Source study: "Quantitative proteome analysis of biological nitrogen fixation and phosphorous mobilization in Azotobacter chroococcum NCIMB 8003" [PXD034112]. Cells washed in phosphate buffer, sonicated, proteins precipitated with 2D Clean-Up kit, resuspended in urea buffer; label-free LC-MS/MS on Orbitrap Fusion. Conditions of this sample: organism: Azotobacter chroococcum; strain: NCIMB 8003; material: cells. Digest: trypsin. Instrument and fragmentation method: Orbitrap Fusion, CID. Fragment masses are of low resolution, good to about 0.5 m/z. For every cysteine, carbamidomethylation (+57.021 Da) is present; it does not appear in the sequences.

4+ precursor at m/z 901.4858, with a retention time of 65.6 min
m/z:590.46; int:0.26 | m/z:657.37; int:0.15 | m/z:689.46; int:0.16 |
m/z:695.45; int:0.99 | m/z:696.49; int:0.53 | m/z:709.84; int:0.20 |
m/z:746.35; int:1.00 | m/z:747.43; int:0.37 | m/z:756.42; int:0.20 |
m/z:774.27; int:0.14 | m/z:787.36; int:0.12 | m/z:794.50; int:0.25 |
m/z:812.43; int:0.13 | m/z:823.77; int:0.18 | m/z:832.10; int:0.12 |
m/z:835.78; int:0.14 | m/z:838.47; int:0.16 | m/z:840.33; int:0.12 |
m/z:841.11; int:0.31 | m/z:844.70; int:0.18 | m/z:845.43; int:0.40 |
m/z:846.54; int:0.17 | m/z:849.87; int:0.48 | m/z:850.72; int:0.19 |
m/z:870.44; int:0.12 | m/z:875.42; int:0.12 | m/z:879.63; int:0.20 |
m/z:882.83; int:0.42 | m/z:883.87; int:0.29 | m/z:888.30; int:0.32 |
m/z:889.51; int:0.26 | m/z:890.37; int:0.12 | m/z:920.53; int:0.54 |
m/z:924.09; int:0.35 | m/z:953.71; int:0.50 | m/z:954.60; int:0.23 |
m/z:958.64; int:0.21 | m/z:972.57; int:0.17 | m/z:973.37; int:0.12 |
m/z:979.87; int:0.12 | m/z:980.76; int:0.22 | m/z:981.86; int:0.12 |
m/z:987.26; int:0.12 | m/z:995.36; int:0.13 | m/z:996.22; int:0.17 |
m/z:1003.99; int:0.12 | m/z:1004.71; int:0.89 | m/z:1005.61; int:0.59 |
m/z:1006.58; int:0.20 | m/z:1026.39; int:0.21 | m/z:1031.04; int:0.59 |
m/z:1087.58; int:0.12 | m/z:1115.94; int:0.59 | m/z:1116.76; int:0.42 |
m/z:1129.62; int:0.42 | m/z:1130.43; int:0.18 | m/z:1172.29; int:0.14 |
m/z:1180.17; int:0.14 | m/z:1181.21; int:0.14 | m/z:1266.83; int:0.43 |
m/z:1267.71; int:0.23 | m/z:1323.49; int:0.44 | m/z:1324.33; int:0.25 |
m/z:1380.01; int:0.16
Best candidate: VYKAQPAPLNLPVPPHTYESDDVIIVGVDQEKA
Estimated confidence: 90%
Mods: none | Mass error: +13.1 ppm | Share of listed intensity explained: 29% | Bond coverage: 7 of 32 | Neutral mass: 3601.914 Da
Interpreted peaks: 689.46 = y6+, 746.35 = y7+ +G, 845.43 = y8+ +V, 958.64 = y9+ +I, 1266.83 = b23++, 1323.49 = b24++ +I, 882.83 = b24+++, 1380.01 = b25++ +I, 920.53 = b25+++, 1129.62 = b31+++, 1172.29 = b32+++ +K, 838.47 = b8-NH3+, 590.46 = b5+ or y5+, 747.43 = y7+ isotope, 846.54 = y8+ isotope